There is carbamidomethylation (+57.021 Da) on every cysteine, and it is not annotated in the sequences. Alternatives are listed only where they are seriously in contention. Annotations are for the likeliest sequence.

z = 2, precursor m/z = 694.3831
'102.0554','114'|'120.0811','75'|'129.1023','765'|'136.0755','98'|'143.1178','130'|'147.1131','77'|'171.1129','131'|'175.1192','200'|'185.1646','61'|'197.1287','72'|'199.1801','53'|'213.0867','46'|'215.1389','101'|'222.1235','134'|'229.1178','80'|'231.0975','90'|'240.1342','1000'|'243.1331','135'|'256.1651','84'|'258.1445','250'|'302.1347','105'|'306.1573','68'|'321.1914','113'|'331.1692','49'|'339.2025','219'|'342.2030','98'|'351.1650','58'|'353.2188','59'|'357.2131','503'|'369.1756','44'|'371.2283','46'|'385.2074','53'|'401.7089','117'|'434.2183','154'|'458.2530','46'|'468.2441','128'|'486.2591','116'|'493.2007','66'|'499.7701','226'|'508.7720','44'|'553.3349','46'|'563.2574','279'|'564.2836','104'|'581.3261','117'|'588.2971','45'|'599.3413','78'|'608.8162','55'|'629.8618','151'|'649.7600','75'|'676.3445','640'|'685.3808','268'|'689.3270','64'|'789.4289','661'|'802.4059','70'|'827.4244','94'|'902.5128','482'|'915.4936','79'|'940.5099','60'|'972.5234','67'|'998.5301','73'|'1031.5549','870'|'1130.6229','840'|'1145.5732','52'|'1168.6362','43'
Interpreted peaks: y1 +R at 175.1192, y2 +M at 306.1573, y3 +Q at 434.2183, y4 +E at 563.2574, y5 +L at 676.3445, y6 +I at 789.4289, y7 +L at 902.5128, y8 +E at 1031.5549, y9 +V at 1130.6229, y10(2+) +K at 629.8618, b2 +EK at 258.1445, b3 +V at 357.2131, b4 +E at 486.2591, b5 +L at 599.3413, b2-18 at 240.1342, b3-18 at 339.2025, b4-18 at 468.2441, b5-18 at 581.3261, a1 at 102.0554, p-18(2+) at 685.3808, internal EL-28 at 215.1389, internal VE at 229.1178, internal EL at 243.1331, internal VEL at 342.2030
Match: EKVELILEQMR [0.99]
Modified residues: none
Chemical formula: C60H106N16O19S
Intensity explained: 67%
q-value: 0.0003
From protein: PCI domain-containing protein (PSYICH_LOCUS10605, A0A9P0GHI3)
Protein positions: 179-189
Residues whose order the peaks leave open: none

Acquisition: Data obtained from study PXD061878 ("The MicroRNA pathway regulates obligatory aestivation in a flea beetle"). This one is from Psylliodes chrysocephalus. Sample conditions: material: whole body, adult females (pool of 4). The digestion used trypsin. The instrument was Q Exactive, and the fragmentation method was HCD.